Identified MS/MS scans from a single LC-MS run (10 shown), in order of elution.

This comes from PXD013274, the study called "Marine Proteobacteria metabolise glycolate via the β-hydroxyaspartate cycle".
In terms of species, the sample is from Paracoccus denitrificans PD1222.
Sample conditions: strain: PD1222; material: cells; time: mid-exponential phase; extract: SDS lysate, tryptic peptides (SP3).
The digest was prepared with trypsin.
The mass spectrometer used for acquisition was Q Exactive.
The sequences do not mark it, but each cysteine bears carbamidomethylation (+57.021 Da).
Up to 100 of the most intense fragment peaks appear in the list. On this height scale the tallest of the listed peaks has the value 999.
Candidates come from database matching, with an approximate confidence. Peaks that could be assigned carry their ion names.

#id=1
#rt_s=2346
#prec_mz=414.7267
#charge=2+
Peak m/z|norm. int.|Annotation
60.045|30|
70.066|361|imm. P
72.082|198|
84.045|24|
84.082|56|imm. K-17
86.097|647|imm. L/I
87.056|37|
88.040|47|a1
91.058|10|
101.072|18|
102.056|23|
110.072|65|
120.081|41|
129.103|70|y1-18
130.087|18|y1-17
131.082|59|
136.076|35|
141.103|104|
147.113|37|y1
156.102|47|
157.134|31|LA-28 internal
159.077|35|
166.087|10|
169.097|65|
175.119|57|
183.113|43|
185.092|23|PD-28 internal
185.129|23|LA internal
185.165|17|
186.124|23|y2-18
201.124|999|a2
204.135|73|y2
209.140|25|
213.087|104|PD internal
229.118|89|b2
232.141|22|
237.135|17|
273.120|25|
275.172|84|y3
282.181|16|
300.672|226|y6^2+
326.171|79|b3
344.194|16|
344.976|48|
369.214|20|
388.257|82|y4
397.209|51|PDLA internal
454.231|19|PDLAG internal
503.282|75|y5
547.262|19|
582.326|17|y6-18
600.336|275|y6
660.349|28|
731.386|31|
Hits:
#1 DIPDLAGK 99%
Monoisotopic mass: 827.4389 Da
Backbone bonds with an ion: 6 of 7
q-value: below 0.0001

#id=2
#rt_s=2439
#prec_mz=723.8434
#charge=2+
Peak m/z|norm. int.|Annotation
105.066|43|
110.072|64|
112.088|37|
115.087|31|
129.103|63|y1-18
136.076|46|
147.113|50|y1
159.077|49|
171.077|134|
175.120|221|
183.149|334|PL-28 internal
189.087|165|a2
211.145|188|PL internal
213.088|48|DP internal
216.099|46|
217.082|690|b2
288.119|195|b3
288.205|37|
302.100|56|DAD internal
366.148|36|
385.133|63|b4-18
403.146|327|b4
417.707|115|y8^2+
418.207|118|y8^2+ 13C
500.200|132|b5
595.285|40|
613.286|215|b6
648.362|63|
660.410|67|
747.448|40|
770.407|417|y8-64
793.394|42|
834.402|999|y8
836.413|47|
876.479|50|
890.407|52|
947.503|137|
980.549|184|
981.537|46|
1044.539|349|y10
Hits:
#1 TDADPLPGSM(+15.99)EGLK 90%
Monoisotopic mass: 1445.6708 Da
Backbone bonds with an ion: 6 of 13
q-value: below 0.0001

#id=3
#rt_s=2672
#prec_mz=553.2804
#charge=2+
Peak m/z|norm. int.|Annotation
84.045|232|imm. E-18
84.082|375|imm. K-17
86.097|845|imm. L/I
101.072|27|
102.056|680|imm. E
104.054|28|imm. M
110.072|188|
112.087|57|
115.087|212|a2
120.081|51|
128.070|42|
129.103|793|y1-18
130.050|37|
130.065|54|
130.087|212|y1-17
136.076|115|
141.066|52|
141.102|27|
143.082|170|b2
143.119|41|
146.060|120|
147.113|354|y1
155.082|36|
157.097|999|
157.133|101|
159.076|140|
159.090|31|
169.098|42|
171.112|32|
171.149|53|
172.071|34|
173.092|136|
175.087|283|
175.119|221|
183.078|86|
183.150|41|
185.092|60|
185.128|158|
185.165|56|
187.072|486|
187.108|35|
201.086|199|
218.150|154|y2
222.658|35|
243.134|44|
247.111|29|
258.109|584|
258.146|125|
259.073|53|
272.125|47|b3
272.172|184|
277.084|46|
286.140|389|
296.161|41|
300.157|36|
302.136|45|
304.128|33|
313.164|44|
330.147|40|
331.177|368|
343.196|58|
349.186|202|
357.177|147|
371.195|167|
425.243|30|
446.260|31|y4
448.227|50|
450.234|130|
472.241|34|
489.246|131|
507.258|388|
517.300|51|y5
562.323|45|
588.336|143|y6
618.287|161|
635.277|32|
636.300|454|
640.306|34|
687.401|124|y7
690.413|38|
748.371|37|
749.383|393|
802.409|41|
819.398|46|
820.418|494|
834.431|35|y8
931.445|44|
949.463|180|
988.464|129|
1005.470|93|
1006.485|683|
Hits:
#1 AAEM(+15.99)VAALDAK 99%
Monoisotopic mass: 1104.5485 Da
Backbone bonds with an ion: 8 of 10
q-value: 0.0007

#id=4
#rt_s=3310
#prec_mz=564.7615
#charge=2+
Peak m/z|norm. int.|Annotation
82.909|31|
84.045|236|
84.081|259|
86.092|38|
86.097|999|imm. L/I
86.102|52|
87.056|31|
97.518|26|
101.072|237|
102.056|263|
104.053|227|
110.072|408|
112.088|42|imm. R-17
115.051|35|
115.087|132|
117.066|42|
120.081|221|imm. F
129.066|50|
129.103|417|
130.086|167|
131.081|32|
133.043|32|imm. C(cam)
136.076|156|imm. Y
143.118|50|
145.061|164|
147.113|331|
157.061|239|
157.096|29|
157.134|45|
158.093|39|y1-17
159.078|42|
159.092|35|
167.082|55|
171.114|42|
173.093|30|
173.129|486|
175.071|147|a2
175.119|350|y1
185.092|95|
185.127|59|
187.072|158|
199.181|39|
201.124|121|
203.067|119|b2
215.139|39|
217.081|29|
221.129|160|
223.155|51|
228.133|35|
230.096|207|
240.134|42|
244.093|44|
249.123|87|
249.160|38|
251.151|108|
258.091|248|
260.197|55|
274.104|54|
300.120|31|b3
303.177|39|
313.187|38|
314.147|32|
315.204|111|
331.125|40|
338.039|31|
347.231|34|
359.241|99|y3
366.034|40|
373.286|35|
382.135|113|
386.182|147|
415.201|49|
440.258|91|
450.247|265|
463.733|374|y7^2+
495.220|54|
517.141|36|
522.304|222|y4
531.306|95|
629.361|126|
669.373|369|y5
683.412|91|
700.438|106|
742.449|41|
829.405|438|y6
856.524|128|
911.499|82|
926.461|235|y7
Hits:
#1 SDPCFYALR 99%
Monoisotopic mass: 1127.5070 Da
Backbone bonds with an ion: 6 of 8
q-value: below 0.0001

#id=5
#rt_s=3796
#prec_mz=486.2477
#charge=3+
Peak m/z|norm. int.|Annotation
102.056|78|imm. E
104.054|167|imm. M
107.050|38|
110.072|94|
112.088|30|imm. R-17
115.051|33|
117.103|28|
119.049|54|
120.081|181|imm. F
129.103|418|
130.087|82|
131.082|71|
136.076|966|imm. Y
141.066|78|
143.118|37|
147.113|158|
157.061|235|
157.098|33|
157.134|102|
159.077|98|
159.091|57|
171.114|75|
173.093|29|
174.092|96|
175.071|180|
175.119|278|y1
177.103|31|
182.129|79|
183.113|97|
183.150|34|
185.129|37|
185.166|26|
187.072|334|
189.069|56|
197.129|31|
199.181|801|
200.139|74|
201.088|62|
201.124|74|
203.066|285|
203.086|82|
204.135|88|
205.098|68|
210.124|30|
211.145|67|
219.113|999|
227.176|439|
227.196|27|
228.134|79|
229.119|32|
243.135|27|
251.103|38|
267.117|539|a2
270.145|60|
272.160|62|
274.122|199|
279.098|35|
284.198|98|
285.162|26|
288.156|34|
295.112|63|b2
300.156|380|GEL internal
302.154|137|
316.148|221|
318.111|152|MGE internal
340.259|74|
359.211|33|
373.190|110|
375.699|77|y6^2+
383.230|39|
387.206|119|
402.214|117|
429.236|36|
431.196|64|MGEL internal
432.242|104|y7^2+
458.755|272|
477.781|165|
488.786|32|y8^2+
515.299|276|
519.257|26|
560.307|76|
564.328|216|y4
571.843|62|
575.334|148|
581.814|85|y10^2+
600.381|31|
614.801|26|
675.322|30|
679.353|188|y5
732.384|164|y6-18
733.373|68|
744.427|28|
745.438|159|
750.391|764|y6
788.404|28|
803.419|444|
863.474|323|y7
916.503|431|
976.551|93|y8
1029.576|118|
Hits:
#1 YMGELIADNFKR 99%
Monoisotopic mass: 1455.7180 Da
Backbone bonds with an ion: 7 of 11
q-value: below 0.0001

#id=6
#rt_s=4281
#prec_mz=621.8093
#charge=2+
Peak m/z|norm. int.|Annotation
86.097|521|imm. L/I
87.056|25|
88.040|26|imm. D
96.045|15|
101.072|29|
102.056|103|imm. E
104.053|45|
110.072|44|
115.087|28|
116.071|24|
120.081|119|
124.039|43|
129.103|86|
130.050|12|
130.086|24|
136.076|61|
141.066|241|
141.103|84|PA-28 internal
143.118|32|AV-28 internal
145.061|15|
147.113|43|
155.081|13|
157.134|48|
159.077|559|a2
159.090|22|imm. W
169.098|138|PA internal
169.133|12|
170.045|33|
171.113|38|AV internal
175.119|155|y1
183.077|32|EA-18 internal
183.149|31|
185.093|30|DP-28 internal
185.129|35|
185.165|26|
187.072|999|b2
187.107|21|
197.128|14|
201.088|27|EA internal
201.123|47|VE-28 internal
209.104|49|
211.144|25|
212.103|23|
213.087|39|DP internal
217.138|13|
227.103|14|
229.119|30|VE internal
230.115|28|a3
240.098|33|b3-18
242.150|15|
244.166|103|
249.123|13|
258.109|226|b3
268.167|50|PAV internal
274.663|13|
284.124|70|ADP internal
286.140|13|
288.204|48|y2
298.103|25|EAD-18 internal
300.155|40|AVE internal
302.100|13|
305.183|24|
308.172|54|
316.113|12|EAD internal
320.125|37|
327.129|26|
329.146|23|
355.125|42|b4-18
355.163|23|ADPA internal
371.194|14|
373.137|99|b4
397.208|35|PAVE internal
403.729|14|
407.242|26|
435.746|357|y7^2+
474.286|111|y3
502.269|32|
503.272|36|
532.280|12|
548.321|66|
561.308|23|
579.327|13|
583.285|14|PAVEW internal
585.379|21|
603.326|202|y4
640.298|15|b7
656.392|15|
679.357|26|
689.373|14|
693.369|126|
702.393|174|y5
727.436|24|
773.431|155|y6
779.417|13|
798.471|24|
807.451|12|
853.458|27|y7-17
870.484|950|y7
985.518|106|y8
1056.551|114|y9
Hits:
#1 GEADPAVEWLR 99%
Monoisotopic mass: 1241.6041 Da
Backbone bonds with an ion: 9 of 10
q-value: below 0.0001
Further peaks fit a co-eluting peptide: AHVVTANLADAAAVEALPK (3+, m/z 621.01): 147.113 -> y1; 209.104 -> b2; 244.166 -> y2; 308.172 -> b3; 407.242 -> b4; 579.327 -> b6; 693.369 -> b7; 727.436 -> y7; 798.471 -> y8

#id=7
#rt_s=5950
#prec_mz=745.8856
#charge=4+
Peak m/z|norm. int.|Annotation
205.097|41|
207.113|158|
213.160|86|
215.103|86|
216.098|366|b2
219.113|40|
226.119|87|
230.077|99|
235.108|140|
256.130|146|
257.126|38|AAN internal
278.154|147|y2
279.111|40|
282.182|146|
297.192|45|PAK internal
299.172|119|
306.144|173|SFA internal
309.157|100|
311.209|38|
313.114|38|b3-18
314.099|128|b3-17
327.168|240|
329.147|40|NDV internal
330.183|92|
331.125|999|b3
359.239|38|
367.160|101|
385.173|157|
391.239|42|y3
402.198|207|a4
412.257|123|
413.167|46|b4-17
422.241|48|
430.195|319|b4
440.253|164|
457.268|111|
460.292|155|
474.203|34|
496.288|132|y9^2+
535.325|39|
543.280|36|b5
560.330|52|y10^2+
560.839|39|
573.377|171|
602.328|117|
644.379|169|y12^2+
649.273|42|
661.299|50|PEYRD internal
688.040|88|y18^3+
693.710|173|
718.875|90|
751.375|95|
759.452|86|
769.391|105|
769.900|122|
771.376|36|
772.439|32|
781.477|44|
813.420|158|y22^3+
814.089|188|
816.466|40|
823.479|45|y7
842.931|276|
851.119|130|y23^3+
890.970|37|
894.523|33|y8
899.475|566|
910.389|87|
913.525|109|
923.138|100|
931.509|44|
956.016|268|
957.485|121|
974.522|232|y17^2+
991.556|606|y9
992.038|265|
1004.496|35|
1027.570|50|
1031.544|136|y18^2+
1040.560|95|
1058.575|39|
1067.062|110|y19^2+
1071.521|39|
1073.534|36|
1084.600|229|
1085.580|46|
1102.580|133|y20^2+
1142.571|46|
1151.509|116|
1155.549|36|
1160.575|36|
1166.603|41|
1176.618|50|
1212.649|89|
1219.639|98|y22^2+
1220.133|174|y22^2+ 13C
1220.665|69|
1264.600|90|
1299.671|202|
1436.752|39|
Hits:
#1 TNDVISFAANPEYRDPAKPAFATLLMK 99%
Monoisotopic mass: 2979.5164 Da
Backbone bonds with an ion: 15 of 26
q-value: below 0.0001

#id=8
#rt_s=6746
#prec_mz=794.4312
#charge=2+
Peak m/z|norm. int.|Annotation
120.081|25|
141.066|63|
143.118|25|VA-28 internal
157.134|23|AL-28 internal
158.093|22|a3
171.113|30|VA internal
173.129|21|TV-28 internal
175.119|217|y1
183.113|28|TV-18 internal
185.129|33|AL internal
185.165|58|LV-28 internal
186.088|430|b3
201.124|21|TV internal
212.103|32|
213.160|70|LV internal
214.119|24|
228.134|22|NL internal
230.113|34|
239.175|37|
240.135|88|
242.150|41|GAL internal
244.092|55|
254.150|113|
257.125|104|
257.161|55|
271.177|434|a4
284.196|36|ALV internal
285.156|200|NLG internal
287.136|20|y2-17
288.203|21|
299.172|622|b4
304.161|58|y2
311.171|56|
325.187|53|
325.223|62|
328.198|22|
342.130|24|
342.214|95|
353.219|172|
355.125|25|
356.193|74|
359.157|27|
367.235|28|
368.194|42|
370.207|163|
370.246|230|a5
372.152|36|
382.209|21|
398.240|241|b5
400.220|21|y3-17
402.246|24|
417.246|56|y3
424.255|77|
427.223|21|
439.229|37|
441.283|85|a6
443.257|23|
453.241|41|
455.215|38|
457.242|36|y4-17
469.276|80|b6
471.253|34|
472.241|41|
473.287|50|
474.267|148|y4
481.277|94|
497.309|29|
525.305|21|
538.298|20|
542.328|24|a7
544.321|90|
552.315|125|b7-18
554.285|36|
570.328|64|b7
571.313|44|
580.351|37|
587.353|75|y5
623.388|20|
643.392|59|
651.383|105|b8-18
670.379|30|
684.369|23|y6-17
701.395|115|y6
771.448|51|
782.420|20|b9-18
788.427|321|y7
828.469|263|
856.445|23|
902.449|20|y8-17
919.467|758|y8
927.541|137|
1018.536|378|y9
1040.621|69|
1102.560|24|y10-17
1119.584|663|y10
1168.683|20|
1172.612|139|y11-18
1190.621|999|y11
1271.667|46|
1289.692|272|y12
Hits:
#1 GGALVATVMSNLGLER 99%
Monoisotopic mass: 1586.8450 Da
Backbone bonds with an ion: 13 of 15
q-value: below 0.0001
Further peaks fit a co-eluting peptide: QTEIVVEGIDQQLVGQVAANIR (3+, m/z 794.10): 230.113 -> b2; 288.203 -> y2; 359.157 -> b3; 402.246 -> y3; 472.241 -> b4; 473.287 -> y4; 544.321 -> y5; 571.313 -> b5; 643.392 -> y6; 670.379 -> b6; 771.448 -> y7; 828.469 -> y8; 856.445 -> b8; 927.541 -> y9; 1040.621 -> y10; 1168.683 -> y11

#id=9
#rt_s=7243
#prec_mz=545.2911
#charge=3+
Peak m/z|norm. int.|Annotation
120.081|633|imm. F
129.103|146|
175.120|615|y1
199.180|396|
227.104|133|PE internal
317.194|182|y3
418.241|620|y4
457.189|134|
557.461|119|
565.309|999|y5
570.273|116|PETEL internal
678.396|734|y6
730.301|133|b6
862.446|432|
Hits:
#1 WSPETELLLFTAAR 90%
Monoisotopic mass: 1632.8512 Da
Backbone bonds with an ion: 6 of 13
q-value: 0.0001

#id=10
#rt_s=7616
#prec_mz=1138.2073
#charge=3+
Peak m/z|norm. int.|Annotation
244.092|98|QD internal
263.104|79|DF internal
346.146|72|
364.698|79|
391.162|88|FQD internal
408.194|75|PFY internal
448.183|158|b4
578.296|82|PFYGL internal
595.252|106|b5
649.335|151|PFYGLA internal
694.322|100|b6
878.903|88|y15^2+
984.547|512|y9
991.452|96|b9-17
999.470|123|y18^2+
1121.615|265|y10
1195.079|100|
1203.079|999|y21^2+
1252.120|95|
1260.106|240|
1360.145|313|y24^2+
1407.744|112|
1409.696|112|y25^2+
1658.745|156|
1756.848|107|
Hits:
#1 GFQDFVSNIPFYGLAVCCTDHPEVQSLVGR 90%
Monoisotopic mass: 3411.6016 Da
Backbone bonds with an ion: 8 of 29
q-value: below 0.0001